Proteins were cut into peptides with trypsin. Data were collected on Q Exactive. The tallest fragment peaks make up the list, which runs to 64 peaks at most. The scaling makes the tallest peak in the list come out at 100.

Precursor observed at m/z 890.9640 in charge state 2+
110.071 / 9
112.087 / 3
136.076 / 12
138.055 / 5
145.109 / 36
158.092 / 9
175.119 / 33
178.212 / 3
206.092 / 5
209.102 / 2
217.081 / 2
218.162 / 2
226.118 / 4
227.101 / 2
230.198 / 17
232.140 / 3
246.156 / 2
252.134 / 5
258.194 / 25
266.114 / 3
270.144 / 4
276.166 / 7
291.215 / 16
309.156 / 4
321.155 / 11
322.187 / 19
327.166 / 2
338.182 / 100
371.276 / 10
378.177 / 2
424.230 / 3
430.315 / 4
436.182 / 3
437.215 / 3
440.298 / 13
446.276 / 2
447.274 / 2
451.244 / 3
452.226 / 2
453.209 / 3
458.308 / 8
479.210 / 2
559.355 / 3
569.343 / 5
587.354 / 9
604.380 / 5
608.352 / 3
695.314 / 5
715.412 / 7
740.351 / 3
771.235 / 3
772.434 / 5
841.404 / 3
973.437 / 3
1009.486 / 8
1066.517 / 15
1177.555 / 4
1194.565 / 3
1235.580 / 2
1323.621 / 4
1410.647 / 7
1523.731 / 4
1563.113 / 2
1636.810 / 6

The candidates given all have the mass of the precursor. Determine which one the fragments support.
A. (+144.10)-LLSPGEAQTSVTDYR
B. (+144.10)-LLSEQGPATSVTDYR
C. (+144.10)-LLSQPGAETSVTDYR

It's B: (+144.10)-LLSEQGPATSVTDYR. Matching the b and y ions to the spectrum gives 11 for A, 17 for B and 11 for C.

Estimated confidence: very strong, 99%
Interpreted peaks:
175.119 y1
338.182 y2
453.209 y3
740.351 y6
841.404 y7
1009.486 y9
1066.517 y10
1194.565 y11
1323.621 y12
1410.647 y13
1523.731 y14
258.194 b1
371.276 b2
458.308 b3
587.354 b4
715.412 b5
772.434 b6
158.092 y1-NH3
321.155 y2-NH3
436.182 y3-NH3
1177.555 y11-NH3
440.298 b3-H2O
569.343 b4-H2O
230.198 a1
430.315 a3
559.355 a4
217.081 int(SE)
226.118 int(GPA)
252.134 int(PAT-H2O)
270.144 int(PAT)
327.166 int(GPAT)
479.210 int(VTDY)
112.087 immonium R-NH3
136.076 immonium Y
145.109 cleaved tag